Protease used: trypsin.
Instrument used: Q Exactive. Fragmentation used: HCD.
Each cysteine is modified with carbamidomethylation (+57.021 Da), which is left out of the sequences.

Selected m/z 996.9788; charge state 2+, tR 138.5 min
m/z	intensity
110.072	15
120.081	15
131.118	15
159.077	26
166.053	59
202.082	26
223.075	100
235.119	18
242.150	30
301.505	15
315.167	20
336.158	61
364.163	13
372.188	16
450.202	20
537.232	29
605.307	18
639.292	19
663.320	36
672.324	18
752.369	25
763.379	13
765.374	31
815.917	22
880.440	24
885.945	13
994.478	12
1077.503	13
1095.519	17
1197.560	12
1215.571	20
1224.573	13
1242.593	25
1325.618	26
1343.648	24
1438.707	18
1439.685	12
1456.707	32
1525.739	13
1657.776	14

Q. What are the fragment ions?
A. 223.075 (y2); 336.158 (y3); 166.053 (y1); 663.320 (b12-H2O^2+); 1456.707 (b13); 242.150 (b2); 537.232 (y5); 202.082 (internal-SN); 1325.618 (b12-H2O); 159.077 (y2-CH4SO); 1242.593 (b11); 752.369 (b6); 1343.648 (b12); 880.440 (b7); 450.202 (y4); 315.167 (internal-ISN); 639.292 (internal-PHEFQ); 1438.707 (b13-H2O); 235.119 (internal-PH); 672.324 (b12^2+); 605.307 (b5); 1095.519 (b10); 372.188 (internal-SNLG); 110.072 (imm. H); 120.081 (imm. F); 1657.776 (b15); 1077.503 (b10-H2O); 885.945 (b16^2+); 364.163 (internal-PHE); 1224.573 (b11-H2O); 763.379 (b14-H2O^2+); 1525.739 (b14-H2O); 1439.685 (b13-NH3); 994.478 (b9)

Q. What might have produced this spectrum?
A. LQPHEFQGGTFTISNLGM[+15.9949] (prob. 0.99)

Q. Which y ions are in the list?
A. y1, y2, y3, y4 and y5.

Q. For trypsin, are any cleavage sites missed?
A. None.

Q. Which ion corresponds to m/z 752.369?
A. Peak at m/z 752.369, assigned b6: the first 6 residues (LQPHEF), charge 1+.

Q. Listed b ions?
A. b2, b5, b6, b7, b9, b10, b11, b12, b13, b15 and b16.